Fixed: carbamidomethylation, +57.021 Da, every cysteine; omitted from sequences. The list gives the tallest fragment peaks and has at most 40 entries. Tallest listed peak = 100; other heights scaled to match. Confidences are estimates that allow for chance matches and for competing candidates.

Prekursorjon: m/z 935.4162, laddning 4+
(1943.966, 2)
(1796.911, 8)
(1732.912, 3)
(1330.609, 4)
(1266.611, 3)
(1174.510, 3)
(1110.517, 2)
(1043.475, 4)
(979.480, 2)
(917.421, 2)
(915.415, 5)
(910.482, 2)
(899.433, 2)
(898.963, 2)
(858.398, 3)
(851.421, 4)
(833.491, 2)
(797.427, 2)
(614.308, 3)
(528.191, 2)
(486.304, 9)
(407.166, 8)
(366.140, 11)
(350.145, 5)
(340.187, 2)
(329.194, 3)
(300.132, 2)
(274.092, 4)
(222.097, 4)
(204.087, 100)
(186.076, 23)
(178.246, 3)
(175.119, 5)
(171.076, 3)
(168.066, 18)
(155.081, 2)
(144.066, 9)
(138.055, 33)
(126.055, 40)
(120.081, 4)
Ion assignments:
* 120.081 = F immonium
* 138.055 = oxonium HexNAc fragment
* 144.066 = oxonium HexNAc fragment
* 168.066 = oxonium HexNAc-2H2O
* 175.119 = y1
* 186.076 = oxonium HexNAc-H2O
* 204.087 = oxonium HexNAc
* 366.140 = oxonium HexHexNAc
* 486.304 = y4
* 528.191 = oxonium Hex2HexNAc
* 797.427 = Y0^2
* 833.491 = y7
* 898.963 = Y1^2
* 1796.911 = Y1
Plausible peptides: {"M(+15.99)IENGSLSFLPTLR carrying about 2143 Da of N-glycan of unsettled composition, taking the precursor as the M+2 isotope peak": "90%"}
Neutral mass: 3737.636 Da

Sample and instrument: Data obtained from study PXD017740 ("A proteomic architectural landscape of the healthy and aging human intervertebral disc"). This one is from Homo sapiens. Sample conditions: material: intervertebral disc; extract: 4M guanidine hydrochloride extract, tryptic peptides; fraction: high pH reversed-phase fraction 2. The protease here was trypsin. The peptide ions were fragmented by HCD; the mass spectrometer was Orbitrap Fusion Lumos.